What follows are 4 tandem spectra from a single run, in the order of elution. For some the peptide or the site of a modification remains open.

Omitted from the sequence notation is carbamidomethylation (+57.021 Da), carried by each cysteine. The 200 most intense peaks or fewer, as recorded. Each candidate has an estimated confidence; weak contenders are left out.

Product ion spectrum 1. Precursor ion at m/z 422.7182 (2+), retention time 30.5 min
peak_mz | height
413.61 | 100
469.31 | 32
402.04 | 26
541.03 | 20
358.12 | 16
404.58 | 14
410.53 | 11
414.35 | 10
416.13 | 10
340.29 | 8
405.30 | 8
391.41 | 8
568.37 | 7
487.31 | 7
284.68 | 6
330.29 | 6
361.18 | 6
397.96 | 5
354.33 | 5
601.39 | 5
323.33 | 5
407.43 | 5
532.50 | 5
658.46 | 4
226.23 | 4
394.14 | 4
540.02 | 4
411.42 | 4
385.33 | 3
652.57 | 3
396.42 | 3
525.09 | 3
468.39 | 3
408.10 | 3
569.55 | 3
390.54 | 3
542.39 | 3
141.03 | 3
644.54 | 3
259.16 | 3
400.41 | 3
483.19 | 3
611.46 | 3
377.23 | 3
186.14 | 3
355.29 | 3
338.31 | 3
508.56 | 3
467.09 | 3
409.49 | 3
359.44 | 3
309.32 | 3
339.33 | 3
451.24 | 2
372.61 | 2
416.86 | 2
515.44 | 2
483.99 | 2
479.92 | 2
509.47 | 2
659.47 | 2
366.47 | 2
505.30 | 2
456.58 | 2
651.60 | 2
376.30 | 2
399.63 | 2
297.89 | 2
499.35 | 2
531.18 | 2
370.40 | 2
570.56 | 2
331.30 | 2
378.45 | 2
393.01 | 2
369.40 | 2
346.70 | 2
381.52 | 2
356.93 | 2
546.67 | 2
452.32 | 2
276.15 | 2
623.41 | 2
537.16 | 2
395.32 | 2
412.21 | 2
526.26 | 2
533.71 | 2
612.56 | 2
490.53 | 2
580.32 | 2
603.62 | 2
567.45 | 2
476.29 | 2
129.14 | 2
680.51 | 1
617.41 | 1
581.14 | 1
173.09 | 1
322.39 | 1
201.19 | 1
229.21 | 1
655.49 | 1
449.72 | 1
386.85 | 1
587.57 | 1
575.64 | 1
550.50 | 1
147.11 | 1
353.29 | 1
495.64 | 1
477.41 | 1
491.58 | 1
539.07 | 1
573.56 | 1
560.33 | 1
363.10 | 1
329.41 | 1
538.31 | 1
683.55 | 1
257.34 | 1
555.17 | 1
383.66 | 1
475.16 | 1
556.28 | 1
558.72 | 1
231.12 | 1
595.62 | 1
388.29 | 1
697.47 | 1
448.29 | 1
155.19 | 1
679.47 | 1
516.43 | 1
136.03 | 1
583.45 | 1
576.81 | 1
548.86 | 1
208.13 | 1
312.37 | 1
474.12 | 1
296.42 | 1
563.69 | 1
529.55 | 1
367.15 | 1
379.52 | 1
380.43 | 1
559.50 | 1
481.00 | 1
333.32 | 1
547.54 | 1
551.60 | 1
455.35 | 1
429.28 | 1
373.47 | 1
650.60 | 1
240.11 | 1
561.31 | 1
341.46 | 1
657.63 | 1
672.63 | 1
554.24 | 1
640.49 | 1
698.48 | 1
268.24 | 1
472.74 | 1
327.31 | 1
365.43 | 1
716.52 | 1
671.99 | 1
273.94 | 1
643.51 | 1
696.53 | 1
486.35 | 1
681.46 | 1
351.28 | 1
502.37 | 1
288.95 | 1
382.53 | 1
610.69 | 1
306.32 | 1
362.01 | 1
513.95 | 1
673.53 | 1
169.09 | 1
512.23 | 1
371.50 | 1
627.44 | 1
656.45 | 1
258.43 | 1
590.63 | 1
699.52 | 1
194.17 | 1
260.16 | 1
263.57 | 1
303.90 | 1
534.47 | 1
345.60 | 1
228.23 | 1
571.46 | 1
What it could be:
- EFVENAK[Label:13C(6)15N(2)] - 0.98
Ions assigned:
413.61  prec-H2O 2+
469.31  y4
358.12  b3-H2O or y6 2+
340.29  y3
568.37  y5
487.31  b4-H2O
601.39  b5-H2O
226.23  y2
569.55  y5 13C
259.16  b2-H2O
505.30  b4
376.30  b3

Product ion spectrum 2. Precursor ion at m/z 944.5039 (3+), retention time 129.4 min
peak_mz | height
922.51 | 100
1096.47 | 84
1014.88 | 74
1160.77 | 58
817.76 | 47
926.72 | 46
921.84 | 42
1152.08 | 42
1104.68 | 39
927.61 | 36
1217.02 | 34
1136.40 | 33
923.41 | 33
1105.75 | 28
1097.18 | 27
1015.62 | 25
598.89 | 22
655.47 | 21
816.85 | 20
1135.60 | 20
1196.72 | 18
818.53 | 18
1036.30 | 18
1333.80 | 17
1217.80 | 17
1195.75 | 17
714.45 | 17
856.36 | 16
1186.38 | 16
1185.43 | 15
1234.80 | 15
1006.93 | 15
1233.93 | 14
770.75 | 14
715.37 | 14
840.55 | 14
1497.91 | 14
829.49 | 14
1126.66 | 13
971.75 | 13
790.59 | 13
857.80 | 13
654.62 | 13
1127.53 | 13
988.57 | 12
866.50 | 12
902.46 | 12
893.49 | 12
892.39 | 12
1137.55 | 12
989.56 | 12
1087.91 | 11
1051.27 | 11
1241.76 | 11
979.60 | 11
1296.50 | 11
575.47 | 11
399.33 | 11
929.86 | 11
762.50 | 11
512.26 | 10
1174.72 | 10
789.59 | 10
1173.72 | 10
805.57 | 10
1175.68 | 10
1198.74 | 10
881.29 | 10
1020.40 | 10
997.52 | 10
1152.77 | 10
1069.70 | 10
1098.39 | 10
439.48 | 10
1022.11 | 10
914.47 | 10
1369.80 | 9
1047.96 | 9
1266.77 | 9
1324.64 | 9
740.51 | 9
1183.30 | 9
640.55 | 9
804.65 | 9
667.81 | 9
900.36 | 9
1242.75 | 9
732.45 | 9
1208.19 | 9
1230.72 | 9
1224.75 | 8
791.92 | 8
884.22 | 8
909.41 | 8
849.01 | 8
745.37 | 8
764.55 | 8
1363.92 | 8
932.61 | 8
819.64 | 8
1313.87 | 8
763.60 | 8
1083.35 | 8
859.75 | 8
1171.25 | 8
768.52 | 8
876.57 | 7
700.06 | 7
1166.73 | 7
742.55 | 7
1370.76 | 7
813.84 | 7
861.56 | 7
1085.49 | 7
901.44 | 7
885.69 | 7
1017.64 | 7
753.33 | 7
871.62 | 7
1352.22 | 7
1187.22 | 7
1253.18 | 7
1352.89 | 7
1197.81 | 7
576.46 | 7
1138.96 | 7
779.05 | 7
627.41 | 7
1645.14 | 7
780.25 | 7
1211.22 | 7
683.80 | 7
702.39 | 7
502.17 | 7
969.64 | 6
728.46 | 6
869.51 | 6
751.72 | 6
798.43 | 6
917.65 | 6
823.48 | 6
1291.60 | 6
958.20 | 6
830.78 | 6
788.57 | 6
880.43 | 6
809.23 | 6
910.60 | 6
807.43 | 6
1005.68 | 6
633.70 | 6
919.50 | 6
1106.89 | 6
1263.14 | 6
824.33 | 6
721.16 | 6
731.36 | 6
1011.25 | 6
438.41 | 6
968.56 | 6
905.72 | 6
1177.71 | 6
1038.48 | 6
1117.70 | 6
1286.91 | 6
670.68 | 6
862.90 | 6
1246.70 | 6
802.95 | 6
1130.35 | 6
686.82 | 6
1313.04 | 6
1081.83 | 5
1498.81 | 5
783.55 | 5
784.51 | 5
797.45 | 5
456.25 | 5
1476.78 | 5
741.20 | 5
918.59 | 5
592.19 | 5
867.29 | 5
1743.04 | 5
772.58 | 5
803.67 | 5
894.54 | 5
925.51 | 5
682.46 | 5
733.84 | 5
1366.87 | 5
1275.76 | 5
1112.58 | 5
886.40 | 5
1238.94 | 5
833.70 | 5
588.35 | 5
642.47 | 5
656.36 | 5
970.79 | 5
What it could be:
- ALDVIQYNAPLPNILPESEIIEN[Deamidated]HK - 0.65
- ALDVIQYNAPLPN[Deamidated]ILPESEIIENHK - 0.10
- none of these - 0.25
Ions assigned, assuming the first:
922.51  y16 2+
1096.47  y19 2+ or b20 2+
1014.88  y18 2+
1160.77  y20 2+
817.76  y14 2+
1217.02  y21 2+ or b22 2+
598.89  y10 2+
655.47  y11 2+
1196.72  y10
988.57  b9
399.33  y3 or b4
512.26  b5
1198.74  b11
1152.77  b21 2+
1266.77  y22 2+
1324.64  y23 2+
640.55  b6
900.36  b8-NH3
1208.19  b22-H2O 2+ or y21-H2O 2+
1085.49  b10
1197.81  y10 13C

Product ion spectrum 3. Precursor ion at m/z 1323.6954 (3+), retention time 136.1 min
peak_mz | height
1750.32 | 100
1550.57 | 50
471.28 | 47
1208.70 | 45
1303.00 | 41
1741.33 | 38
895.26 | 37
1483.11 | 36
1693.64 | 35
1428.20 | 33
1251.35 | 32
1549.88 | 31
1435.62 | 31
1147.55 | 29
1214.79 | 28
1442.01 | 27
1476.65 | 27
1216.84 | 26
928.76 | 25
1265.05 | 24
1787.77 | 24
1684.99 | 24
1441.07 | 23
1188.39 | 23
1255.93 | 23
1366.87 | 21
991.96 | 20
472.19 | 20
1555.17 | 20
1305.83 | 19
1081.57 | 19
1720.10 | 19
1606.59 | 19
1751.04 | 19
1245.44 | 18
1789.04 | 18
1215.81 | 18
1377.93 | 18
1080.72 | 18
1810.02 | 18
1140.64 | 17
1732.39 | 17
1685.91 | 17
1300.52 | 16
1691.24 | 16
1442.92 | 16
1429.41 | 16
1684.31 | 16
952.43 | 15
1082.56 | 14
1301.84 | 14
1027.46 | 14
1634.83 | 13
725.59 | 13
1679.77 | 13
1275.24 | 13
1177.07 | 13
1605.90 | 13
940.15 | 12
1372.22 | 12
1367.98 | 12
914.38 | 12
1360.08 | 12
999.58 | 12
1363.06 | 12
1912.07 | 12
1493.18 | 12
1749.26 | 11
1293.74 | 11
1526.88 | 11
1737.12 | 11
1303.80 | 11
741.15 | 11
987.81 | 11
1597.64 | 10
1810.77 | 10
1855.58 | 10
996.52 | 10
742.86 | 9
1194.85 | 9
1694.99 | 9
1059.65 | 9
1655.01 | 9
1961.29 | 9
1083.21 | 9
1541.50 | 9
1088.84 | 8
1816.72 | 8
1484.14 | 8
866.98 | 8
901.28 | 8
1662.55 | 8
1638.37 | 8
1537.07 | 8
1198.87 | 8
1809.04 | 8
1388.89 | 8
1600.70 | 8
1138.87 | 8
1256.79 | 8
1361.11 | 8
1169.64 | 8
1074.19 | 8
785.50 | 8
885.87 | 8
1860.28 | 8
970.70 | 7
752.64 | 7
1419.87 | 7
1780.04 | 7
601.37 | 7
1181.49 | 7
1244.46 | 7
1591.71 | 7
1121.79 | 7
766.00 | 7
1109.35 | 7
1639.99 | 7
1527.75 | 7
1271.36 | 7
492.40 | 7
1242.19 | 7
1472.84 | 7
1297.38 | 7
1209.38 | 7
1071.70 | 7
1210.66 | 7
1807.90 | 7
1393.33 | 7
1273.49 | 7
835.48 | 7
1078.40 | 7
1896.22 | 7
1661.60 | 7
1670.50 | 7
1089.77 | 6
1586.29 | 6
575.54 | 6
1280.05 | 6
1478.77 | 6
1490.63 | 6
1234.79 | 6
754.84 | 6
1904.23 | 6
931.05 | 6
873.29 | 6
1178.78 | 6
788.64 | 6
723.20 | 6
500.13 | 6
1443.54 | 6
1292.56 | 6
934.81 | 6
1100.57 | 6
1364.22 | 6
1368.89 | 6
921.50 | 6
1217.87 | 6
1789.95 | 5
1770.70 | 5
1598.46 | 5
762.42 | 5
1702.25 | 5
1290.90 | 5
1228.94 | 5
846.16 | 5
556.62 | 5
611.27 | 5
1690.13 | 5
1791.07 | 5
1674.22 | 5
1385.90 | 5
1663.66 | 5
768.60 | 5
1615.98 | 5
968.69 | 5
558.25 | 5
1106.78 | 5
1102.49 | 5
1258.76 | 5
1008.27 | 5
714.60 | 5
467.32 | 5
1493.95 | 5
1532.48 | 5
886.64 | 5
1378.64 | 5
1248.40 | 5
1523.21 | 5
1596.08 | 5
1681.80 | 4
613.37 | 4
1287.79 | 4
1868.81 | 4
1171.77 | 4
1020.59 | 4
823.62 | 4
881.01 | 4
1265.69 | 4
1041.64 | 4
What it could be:
- SNTEVNLLDQHDDIVDSITAPHIIIN[Deamidated]TGATSVIPNIK - 0.60
- SNTEVN[Deamidated]LLDQHDDIVDSITAPHIIINTGATSVIPNIK - 0.05
- none of these - 0.35
Ions assigned, assuming the first:
1750.32  b33 2+
471.28  y4
1741.33  b33-H2O 2+ or b33-NH3 2+
895.26  y17 2+
1693.64  b15 or b32 2+
1428.20  y27 2+
1251.35  b11
1549.88  y29 2+ or b29 2+
1435.62  b26 2+
1265.05  b23 2+
1188.39  y23 2+
472.19  y4 13C
1720.10  y32 2+
1606.59  y30 2+
1789.04  y17
1377.93  b25 2+
1684.31  b32-H2O 2+
1634.83  b31-H2O 2+
1360.08  y26 2+
999.58  y10
1912.07  b36 2+
1855.58  b35 2+
1100.57  y11
1789.95  y17 13C

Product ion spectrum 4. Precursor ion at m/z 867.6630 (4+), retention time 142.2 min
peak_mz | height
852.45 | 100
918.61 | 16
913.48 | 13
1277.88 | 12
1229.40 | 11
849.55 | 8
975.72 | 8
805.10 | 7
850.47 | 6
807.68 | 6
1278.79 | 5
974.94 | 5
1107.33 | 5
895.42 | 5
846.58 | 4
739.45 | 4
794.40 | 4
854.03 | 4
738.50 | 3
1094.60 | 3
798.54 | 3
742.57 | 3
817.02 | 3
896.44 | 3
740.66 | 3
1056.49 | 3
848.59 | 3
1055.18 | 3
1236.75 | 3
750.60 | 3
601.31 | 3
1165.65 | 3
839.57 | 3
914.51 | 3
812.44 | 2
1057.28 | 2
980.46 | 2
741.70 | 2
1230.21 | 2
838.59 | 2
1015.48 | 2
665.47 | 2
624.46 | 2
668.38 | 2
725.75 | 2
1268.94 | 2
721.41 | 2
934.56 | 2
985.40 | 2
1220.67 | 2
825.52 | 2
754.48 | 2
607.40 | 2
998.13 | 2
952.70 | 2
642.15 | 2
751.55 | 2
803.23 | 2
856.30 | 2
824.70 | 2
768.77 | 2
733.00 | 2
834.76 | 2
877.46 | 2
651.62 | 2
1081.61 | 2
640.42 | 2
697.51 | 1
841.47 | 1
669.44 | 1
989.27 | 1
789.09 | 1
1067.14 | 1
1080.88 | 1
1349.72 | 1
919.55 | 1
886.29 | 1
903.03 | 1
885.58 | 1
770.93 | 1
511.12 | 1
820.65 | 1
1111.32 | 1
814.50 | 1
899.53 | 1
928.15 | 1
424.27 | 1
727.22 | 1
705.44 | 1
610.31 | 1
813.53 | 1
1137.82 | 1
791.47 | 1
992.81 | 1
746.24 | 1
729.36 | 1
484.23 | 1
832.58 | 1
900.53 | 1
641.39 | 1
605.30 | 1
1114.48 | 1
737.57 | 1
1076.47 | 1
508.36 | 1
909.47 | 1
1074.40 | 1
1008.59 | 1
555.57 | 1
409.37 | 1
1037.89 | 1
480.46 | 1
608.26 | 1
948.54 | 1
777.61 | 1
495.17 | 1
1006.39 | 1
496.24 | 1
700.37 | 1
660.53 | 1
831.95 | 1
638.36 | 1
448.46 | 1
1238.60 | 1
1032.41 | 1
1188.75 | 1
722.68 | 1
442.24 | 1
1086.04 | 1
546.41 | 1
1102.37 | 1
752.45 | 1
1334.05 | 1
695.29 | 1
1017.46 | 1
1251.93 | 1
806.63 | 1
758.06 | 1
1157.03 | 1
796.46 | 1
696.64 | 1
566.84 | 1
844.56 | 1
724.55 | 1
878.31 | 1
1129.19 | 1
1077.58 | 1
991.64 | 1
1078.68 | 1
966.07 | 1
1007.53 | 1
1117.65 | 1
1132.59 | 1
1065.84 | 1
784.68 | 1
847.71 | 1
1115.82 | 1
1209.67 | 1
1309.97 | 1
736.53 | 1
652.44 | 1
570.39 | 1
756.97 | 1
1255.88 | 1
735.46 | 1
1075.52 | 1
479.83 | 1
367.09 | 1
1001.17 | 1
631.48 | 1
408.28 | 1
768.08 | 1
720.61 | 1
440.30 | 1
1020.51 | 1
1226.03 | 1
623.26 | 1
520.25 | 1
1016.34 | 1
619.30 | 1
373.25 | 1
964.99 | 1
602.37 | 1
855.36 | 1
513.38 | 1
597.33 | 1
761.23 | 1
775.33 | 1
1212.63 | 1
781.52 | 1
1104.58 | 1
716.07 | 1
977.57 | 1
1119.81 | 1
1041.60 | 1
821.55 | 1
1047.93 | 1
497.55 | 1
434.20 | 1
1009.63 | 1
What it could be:
- MHATNLGSTPPFTYLVQESYDVMALVHECR selected as M+1 - 0.99
Ions assigned:
852.45  y21 3+
918.61  y15 2+
913.48  b9
1277.88  y21 2+
1229.40  y10
974.94  y16 2+
1107.33  b11
1056.49  y17 2+
601.31  y4
914.51  b9 13C
1230.21  y10 13C
1015.48  y8
1016.34  y8 13C
602.37  y4 13C

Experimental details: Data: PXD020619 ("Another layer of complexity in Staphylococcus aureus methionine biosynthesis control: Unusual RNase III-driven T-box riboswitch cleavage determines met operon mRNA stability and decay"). The analysed material came from Staphylococcus aureus subsp. aureus str. Newman. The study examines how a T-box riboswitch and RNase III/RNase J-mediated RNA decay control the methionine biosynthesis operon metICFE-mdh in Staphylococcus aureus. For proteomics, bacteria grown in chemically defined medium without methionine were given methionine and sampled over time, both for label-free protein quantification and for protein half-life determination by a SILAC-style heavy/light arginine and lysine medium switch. Digestion of the proteins employed trypsin. How were the ions fragmented? By CID. MS2 resolution: low (0.5 m/z tolerance).